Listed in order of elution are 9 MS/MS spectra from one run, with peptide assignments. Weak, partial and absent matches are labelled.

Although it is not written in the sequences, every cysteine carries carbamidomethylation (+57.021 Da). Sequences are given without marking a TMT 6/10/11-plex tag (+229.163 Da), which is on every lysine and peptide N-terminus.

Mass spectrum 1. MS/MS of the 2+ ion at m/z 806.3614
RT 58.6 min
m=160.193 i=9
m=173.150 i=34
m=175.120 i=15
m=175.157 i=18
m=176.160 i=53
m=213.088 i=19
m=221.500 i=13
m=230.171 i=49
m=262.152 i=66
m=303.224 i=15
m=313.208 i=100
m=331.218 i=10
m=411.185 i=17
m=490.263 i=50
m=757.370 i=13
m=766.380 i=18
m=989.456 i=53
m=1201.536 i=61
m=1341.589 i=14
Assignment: T(+79.97)PDSEAPDVESR (90%)
Share of listed intensity explained: 55% | Backbone bonds with an ion: 5 of 11 | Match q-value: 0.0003 | Species: Mus musculus
Peaks accounted for:
y1 175.120
internal-PD 213.088
cleaved tag 230.171
y2 262.152
b1 411.185
y4 490.263
precursor-H3PO4 2+ 757.370
y9 989.456
y11 1201.536

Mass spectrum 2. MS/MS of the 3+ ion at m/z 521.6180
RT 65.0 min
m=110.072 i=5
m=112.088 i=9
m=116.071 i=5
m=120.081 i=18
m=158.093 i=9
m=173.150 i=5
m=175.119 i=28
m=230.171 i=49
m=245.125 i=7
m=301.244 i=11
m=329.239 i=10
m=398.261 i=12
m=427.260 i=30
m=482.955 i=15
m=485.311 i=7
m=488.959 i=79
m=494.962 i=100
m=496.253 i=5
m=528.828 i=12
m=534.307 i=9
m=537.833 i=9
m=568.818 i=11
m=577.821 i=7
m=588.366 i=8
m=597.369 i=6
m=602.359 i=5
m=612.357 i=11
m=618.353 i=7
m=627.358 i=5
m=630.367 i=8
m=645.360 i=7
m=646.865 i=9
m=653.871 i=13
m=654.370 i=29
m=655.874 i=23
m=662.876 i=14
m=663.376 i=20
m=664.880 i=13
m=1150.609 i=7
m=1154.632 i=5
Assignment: VS(+79.97)VDKSFSR (99%)
Share of listed intensity explained: 52% | Backbone bonds with an ion: 5 of 8 | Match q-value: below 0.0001 | Species: Mus musculus
Peaks accounted for:
immonium R-NH3 112.088
immonium F 120.081
y1-NH3 158.093
y1 175.119
cleaved tag 230.171
y2-NH3 245.125
a1 301.244
b1 329.239
b2-H3PO4 398.261
y5 2+ 427.260
b5-H3PO4 2+ 485.311
precursor-H3PO4 3+ 488.959
y4 496.253
b6-H3PO4 2+ 528.828
b5 2+ 534.307
b6-H2O 2+ 568.818
b6 2+ 577.821
b7-H3PO4 2+ 602.359
b4-H3PO4 612.357
b6 1154.632

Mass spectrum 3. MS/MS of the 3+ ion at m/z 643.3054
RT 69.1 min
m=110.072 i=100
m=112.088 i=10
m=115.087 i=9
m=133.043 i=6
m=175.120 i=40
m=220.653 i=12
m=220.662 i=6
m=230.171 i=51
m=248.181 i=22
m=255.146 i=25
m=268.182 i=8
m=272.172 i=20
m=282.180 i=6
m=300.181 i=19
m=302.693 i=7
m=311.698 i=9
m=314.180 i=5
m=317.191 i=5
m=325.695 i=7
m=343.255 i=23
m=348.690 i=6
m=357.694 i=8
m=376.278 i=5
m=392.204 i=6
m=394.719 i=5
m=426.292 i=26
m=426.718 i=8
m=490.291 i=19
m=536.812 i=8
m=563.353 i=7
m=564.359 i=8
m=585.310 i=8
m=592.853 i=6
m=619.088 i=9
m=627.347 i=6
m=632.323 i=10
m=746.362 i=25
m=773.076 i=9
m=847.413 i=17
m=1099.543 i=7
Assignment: LM(+15.99)HS(+79.97)SSLTNSCIPR (55%); alternatively LM(+15.99)HSS(+79.97)SLTNSCIPR (35%); alternatively LM(+15.99)HSSS(+79.97)LTNSCIPR (5%)
Species: Mus musculus
Peaks accounted for, assuming the first:
immonium H 110.072
immonium R-NH3 112.088
immonium C(cam) 133.043
y1 175.120
cleaved tag 230.171
y2-NH3 255.146
y2 272.172
b3 2+ 314.180
b1 343.255
b4-H3PO4 2+ 348.690
b5-H3PO4 2+ 392.204
b2-CH4SO 426.292
b2 490.291
b3-CH4SO 563.353
b3 627.347
y5 632.323
y6 746.362
y7 847.413

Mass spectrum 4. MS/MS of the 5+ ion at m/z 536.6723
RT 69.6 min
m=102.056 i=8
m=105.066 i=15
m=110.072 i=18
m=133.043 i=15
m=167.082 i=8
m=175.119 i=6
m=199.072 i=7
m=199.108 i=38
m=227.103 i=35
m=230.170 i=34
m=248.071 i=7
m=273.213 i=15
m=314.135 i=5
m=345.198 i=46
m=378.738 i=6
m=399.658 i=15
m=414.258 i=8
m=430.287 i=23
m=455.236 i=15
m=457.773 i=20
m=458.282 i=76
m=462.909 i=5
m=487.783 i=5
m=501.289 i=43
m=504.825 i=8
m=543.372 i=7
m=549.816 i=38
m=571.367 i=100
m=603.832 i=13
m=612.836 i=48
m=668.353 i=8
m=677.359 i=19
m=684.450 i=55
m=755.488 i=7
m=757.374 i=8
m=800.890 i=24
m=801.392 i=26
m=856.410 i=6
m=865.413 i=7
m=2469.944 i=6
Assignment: DIILAPESCEGS(+79.97)PSSAHSKR (99%)
Share of listed intensity explained: 85% | Backbone bonds with an ion: 11 of 19
Peaks accounted for:
immonium E 102.056
immonium H 110.072
immonium C(cam) 133.043
y1 175.119
internal-PE-CO 199.108
internal-PE 227.103
cleaved tag 230.170
internal-SC 248.071
internal-PES 314.135
b1 345.198
y4 2+ 378.738
y5 2+ 414.258
a2 430.287
y6 2+ 457.773
b2 458.282
y7 2+ 501.289
a3 543.372
y8 2+ 549.816
b3 571.367
y10-H3PO4 2+ 612.836
y11-H3PO4 2+ 677.359
b4 684.450
b5 755.488
y12-H3PO4 2+ 757.374
y13-H3PO4 2+ 800.890
y13-H3PO4 2+ isotope 801.392
y14-H3PO4 2+ 865.413

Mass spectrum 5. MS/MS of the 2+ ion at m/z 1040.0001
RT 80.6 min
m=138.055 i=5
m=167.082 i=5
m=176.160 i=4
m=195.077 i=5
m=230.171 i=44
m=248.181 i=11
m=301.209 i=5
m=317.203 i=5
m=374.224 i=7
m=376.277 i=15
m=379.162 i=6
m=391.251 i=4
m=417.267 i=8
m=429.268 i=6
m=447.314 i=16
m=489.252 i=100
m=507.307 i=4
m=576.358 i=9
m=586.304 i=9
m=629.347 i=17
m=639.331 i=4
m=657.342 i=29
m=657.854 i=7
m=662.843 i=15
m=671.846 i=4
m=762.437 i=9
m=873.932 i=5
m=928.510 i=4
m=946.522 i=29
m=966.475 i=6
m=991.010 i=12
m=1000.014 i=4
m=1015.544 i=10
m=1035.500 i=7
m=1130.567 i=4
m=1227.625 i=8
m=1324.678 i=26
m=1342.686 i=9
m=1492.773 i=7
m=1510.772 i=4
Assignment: SGDPAPPDS(+79.97)PSWEAK (99%)
Share of listed intensity explained: 80% | Backbone bonds with an ion: 11 of 14 | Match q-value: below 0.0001 | Species: Mus musculus
Peaks accounted for:
cleaved tag 230.171
b1 317.203
b2 374.224
y1 376.277
y2 447.314
b3 489.252
y3 576.358
b4 586.304
a5 629.347
b5-H2O 639.331
b5 657.342
y10-H3PO4 2+ 662.843
y4 762.437
y6-H2O 928.510
y6 946.522
b8 966.475
precursor-H3PO4 2+ 991.010
y7-H3PO4 1015.544
b9-H3PO4 1035.500
y8-H3PO4 1130.567
y9-H3PO4 1227.625
y10-H3PO4 1324.678
y12-H3PO4 1492.773

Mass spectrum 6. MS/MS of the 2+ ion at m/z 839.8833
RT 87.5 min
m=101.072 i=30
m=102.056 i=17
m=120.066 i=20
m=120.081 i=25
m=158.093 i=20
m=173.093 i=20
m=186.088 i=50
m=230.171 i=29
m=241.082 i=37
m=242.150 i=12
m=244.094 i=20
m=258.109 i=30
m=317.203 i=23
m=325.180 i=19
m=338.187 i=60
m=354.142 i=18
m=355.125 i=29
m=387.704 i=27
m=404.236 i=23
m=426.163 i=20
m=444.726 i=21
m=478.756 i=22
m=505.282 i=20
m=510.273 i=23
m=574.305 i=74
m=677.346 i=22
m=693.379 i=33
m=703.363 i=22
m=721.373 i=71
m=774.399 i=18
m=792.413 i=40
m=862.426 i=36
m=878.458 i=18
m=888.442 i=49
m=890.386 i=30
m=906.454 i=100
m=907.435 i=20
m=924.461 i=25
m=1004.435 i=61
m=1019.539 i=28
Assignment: SSTS(+79.97)FANIQENAT (98%)
Share of listed intensity explained: 59% | Backbone bonds with an ion: 6 of 12 | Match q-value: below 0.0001 | Species: Mus musculus
Peaks accounted for:
immonium Q 101.072
y1-H2O 102.056
y1 120.066
immonium F 120.081
internal-AN-CO 158.093
y2-H2O 173.093
internal-AN 186.088
cleaved tag 230.171
internal-IQ 242.150
internal-EN 244.094
internal-QE 258.109
b1 317.203
b2 404.236
b3 505.282
b4-H3PO4 574.305
b5-H3PO4 721.373
b6-H3PO4 792.413
b6 890.386
b7-H3PO4 906.454
b7 1004.435
b8-H3PO4 1019.539

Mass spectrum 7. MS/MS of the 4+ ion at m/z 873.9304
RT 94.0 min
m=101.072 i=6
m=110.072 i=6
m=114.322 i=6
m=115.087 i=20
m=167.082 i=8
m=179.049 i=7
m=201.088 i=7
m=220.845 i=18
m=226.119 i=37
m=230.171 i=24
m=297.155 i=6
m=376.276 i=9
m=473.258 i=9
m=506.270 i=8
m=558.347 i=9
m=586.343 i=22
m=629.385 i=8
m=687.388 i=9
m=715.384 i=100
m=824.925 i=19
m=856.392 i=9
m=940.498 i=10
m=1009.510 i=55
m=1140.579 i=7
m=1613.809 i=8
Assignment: GEGLEPQAESPSVLGTPISTHS(+79.97)PPSQQPEAR (40%); alternatively GEGLEPQAESPSVLGTPIS(+79.97)THSPPSQQPEAR (10%); alternatively GEGLEPQAESPSVLGTPIST(+79.97)HSPPSQQPEAR (5%)
Peaks accounted for, assuming the first:
immonium Q 101.072
immonium H 110.072
internal-AE 201.088
internal-PQ 226.119
cleaved tag 230.171
internal-PQA 297.155
b3 473.258
a4 558.347
b4 586.343
a5 687.388
b5 715.384
y15 2+ 856.392
b7 940.498
y9 1009.510
b9 1140.579
y15-H3PO4 1613.809

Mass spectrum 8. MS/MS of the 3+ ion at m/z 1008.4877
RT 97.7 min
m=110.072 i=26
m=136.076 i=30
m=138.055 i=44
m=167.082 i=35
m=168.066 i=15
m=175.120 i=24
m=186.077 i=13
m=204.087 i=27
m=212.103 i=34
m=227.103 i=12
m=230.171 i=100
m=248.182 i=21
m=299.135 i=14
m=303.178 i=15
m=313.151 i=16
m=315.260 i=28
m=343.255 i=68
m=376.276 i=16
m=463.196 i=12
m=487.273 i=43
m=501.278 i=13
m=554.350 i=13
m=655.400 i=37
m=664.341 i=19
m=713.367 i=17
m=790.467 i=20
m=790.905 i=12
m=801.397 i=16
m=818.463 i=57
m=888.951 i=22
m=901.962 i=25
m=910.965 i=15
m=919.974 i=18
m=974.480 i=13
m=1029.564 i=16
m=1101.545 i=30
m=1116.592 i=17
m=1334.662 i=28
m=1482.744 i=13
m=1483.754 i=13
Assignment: LPNTYPNSPSPGPGGLGGSVHY(+79.97)ATM(+15.99)AR (50%); alternatively LPNTYPNSPSPGPGGLGGS(+79.97)VHYATM(+15.99)AR (15%); alternatively LPNTYPNSPSPGPGGLGGSVHYAT(+79.97)M(+15.99)AR (10%); alternatively LPNTYPNSPS(+79.97)PGPGGLGGSVHYATM(+15.99)AR (10%)
Species: Mus musculus
Peaks accounted for, assuming the first:
immonium H 110.072
immonium Y 136.076
y1 175.120
internal-GPG 212.103
cleaved tag 230.171
internal-PNS 299.135
internal-PNT 313.151
a1 315.260
b1 343.255
y5-CH4SO 501.278
b3 554.350
b4 655.400
a5 790.467
b5 818.463
b7 1029.564
b8 1116.592

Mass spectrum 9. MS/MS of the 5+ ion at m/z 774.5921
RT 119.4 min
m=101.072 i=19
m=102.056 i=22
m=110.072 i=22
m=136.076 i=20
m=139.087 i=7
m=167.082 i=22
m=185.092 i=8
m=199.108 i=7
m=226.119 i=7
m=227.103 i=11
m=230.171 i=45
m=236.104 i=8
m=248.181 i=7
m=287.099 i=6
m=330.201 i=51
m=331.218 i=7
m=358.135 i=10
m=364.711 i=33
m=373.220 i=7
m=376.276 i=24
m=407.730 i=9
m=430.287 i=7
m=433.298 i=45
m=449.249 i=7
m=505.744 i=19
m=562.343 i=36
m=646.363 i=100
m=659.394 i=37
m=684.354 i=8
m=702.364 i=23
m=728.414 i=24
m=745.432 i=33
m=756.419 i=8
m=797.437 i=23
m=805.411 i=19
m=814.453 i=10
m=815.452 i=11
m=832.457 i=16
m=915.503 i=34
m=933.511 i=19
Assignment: TVTDVSTIDGNAAELVSGRPLSDTTEPSS(+79.97)PEGK (90%)
Share of listed intensity explained: 77% | Backbone bonds with an ion: 11 of 32 | Species: Mus musculus
Peaks accounted for:
immonium E 102.056
internal-PS-H2O 167.082
internal-PS 185.092
internal-EP-CO 199.108
internal-EP 227.103
cleaved tag 230.171
internal-DGN 287.099
y4 2+ 330.201
b1 331.218
internal-DGNA 358.135
y5-H3PO4 2+ 364.711
y1 376.276
b2 430.287
y2 433.298
y7 2+ 505.744
y3 562.343
b4 646.363
y4 659.394
y5-H3PO4 728.414
b5 745.432
b6-H2O 814.453
y6-H3PO4 815.452
b6 832.457
b7-H2O 915.503
b7 933.511

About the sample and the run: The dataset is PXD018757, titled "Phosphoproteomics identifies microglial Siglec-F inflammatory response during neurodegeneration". Sample origin: Mus musculus. Experimental condition: method: TMT labelled, phosphopeptide enrichment, LC-MS/MS. The proteins were cleaved with trypsin. Fragmentation mode: HCD.